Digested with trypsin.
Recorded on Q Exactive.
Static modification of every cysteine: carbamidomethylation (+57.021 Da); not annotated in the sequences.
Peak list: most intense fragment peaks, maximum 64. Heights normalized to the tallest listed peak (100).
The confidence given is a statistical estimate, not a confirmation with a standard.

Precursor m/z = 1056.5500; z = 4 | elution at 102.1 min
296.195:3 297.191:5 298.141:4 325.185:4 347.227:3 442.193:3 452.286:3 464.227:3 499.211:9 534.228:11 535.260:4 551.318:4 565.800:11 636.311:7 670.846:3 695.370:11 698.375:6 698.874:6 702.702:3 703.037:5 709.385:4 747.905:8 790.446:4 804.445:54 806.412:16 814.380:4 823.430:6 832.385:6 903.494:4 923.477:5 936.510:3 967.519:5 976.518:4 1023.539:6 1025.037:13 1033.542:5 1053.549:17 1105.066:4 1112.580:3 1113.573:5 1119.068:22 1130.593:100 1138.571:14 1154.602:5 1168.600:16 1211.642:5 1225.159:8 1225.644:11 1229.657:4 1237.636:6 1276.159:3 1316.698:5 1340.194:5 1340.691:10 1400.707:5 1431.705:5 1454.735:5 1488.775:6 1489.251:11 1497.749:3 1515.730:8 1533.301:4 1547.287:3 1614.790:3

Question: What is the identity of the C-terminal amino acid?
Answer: Arginine, symbol R.

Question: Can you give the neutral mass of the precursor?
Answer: 4222.171 Da, from (m/z − 1.00728) × 4.

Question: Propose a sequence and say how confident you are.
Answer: FRDDLPAVIRPDVIPTQDGMVITELDSVPGGIGLTAAMSR
P(correct): 0.99

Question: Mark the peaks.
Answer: 325.185 internal-PGGI | 442.193 internal-PTQD | 464.227 y4 | 499.211 internal-PTQDG | 534.228 b4 | 535.260 y5 | 565.800 y12^2+ | 636.311 y6 | 698.375 b12^2+ | 698.874 b12^2+ iso1 | 702.702 b19^3+ | 703.037 b19^3+ iso1 | 747.905 b13^2+ | 804.445 b14^2+ | 806.412 y8 | 903.494 b16^2+ | 967.519 b17^2+ | 976.518 y10 | 1025.037 b18^2+ | 1033.542 y11 | 1053.549 b19^2+ | 1112.580 y12-H2O | 1113.573 y12-NH3 | 1119.068 b20^2+ | 1130.593 y12 | 1168.600 b21^2+ | 1211.642 y13-H2O | 1225.159 b22^2+ | 1229.657 y13 | 1316.698 y14 | 1340.194 b24^2+ | 1340.691 b24^2+ iso1 | 1431.705 y15 | 1489.251 b27-NH3^2+ | 1497.749 b27^2+ | 1547.287 b28^2+

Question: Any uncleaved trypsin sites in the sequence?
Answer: Yes; the enzyme missed 1, after R2.

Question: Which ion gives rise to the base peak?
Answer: m/z 1130.593 is y12: the last 12 residues (PGGIGLTAAMSR), charge 1+.

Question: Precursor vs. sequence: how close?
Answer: The error is -1.4 ppm, given a calculated m/z of 1056.5514.